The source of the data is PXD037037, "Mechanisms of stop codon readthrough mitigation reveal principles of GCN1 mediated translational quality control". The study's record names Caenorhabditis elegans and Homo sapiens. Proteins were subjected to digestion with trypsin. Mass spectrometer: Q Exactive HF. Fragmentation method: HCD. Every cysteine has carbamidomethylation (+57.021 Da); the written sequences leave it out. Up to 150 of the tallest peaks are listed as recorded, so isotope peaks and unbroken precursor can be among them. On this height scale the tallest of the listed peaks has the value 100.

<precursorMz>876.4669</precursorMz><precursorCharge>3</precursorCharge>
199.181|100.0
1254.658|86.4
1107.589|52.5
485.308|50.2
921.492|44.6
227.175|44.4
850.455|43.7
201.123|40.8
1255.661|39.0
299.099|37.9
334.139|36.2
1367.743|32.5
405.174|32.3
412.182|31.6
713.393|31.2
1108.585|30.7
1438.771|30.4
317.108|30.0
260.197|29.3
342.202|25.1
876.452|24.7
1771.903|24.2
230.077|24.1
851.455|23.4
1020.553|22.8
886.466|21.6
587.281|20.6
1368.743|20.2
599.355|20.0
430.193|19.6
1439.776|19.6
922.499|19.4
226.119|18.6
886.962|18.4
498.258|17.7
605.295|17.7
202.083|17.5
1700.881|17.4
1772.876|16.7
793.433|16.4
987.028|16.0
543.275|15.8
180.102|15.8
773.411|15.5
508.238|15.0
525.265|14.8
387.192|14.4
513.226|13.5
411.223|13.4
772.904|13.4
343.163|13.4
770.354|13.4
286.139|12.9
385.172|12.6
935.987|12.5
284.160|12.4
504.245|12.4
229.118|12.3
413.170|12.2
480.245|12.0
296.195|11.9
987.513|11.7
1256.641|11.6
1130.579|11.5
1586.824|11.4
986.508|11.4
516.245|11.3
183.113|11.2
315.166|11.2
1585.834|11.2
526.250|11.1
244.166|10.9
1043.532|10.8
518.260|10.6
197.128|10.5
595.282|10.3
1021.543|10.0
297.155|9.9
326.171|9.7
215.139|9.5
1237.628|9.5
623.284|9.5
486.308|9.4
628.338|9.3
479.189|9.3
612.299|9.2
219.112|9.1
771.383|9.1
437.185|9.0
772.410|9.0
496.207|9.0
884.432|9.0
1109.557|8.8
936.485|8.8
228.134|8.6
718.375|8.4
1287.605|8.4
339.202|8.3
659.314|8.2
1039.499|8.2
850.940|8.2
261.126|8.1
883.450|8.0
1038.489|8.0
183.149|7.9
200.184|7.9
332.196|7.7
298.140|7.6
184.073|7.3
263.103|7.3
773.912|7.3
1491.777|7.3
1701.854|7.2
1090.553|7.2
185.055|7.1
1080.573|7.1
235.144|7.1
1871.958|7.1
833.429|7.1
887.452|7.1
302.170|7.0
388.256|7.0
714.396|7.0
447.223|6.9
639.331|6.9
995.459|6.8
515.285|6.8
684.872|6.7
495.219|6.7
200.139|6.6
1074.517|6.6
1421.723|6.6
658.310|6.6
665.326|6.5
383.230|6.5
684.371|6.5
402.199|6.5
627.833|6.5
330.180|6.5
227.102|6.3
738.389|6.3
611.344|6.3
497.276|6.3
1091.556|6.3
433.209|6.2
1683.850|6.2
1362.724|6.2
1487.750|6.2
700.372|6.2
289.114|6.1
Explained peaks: 199.181 a2, 1254.658 y11, 1107.589 y10, 485.308 y4, 921.492 y8, 227.175 b2, 850.455 y7, 201.123 SL internal, 1255.661 y11 13C, 299.099 DNS-H2O internal, 334.139 ADF internal, 1367.743 y12, 405.174 ADFA internal, 713.393 y6, 1108.585 y10 13C, 1438.771 y13, 317.108 DNS internal, 260.197 y2, 342.202 b3, 1771.903 y16, 230.077 DN internal, 851.455 y7 13C, 1020.553 y9, 886.466 y16²⁺, 1368.743 y12 13C, 599.355 y5, 430.193 LDNS internal, 1439.776 y13 13C, 922.499 y8 13C, 226.119 PQ internal, 886.962 y16²⁺ 13C, 202.083 NS internal, 1700.881 y15, 793.433 y14²⁺, 543.275 b5, 525.265 b5-H2O, 343.163 LDN internal, 286.139 VAD internal, 935.987 y17²⁺, 284.160 SLT-H2O internal, 229.118 LD internal, 1586.824 y14 13C, 986.508 y18²⁺, 183.113 SL-H2O internal, 315.166 NSL internal, 1585.834 y14, 526.250 b5-NH3, 197.128 LT-H2O internal, 297.155 NSL-H2O internal, 215.139 LT internal, 1237.628 y11-NH3, 486.308 y4 13C, 628.338 y11²⁺ 13C, 219.112 FA internal, 936.485 y17²⁺ 13C, 339.202 PQL internal, 850.940 y15²⁺, 200.184 a2 13C, 332.196 FAI internal, 184.073 NS-H2O internal, 263.103 DF internal, 1090.553 y10-NH3, 833.429 y7-NH3, 302.170 SLT internal, 388.256 y3, 714.396 y6 13C, 447.223 DFAI internal, 639.331 b6-NH3, 515.285 a5, 684.872 y12²⁺ 13C, 684.371 y12²⁺, 627.833 y11²⁺, 1091.556 y10-NH3 13C, 433.209 VADF internal, 1683.850 y15-NH3
Proposed peptide: ILDNSLTVADFAIFSVAHNNPQLK - very high
Modified residues: none
Chemical formula: C119H187N31O36
Calculated mass: 2626.3755 Da
Error: +1.3 ppm
Intensity explained: 66%
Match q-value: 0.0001
Species: Caenorhabditis elegans
Observed mass: 2626.379 Da
Order not shown by the fragments: N4-S5, L23-K24